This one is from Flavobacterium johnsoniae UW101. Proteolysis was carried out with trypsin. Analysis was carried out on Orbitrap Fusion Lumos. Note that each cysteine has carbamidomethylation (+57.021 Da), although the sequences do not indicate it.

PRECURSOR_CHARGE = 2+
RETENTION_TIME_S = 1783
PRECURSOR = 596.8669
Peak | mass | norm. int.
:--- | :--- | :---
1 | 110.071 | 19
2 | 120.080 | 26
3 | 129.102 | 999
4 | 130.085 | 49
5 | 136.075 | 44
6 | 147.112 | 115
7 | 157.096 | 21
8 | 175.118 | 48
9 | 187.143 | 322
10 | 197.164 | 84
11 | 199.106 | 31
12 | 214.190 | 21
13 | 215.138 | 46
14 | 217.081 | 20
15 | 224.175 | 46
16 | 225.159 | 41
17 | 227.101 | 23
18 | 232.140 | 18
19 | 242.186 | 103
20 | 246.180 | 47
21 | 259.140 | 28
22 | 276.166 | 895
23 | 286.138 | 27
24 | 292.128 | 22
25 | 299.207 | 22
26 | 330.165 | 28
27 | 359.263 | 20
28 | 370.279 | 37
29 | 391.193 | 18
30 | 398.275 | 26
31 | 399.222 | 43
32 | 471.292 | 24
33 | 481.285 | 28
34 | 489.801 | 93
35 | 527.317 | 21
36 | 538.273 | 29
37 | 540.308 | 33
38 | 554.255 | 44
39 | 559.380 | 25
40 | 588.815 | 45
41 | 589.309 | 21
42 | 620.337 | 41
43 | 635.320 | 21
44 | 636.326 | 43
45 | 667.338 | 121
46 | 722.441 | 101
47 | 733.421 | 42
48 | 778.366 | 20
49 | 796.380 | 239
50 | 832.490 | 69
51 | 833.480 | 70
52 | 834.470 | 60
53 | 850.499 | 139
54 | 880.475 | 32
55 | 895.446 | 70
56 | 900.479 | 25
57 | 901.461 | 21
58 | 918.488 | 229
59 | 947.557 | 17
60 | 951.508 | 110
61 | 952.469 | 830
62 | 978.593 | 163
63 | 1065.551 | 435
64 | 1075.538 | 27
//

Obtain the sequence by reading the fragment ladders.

The neutral mass is 1191.719 Da for the 2+ precursor at m/z 596.8669.

y series, C-terminal residue first, counted from water plus a proton (19.018):
y1 147.112: +128.094 = K
y2 246.180: +99.068 = V
y3 359.263: +113.083 = L/I
y5 559.380: +200.117 = a mass that would fit L/I + S, or T + V
y6 722.441: +163.061 = Y
y7 850.499: +128.058 = Q
y8 978.593: +128.094 = K
MH+ - last y ion: 214.13 = a mass that would fit L/I + T

The b ladder begins at 1.007 (a proton) and is read from the N-terminus:
b2 215.138: +214.131 = a mass that would fit L/I + T
b4 471.292: +256.154 = a mass that would fit K + Q
b? 834.470: +363.178 = unidentified residues
b? 947.557: +113.087 = L/I
MH+ less water exceeds the last b ion by 227.16, corresponding to a mass that would fit K + V

Combined: (214.131 Da)KQY(200.117 Da)LVK. These steps give only the mass of each gap. L stands for leucine or isoleucine, which have the same mass.

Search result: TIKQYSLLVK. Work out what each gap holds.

TI weighs 214.132, for the gap of 214.131.
SL weighs 200.116, for the gap of 200.117.
Its calculated mass is 1191.723 Da, and the precursor gives 1191.719.

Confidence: firm, 99%
Matched peaks:
147.112  y1
246.180  y2
359.263  y3
559.380  y5
722.441  y6
850.499  y7
978.593  y8
489.801  y8 2+
215.138  b2
471.292  b4
834.470  b7
947.557  b8
129.102  y1-H2O
130.085  y1-NH3
832.490  y7-H2O
833.480  y7-NH3
481.285  y8-NH3 2+
187.143  a2
136.075  Y immonium